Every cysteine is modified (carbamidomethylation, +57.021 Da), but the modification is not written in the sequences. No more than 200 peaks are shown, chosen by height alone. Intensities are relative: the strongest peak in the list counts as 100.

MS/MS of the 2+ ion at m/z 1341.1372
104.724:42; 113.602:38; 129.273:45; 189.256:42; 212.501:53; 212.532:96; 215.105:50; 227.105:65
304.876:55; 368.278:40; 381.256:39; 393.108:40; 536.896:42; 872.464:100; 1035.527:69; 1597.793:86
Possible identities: {"VDVSQDDPEVQFTWYINNEQVR": "weak"}
Marked peaks: 872.464: y7, 1035.527: y8, 1597.793: y12, 215.105: b2

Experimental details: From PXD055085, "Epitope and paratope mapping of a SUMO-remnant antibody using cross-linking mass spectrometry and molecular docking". The sample analysed here came from Oryctolagus sp. 'Rabbit_OD'. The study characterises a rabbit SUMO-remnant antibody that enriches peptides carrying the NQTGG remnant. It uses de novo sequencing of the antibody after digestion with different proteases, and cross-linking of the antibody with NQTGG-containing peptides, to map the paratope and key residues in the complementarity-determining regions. Sample details: material: purified SUMO-remnant antibody; treatment: cross-linked with NQTGG peptide (DSS). Proteolytic enzyme: trypsin.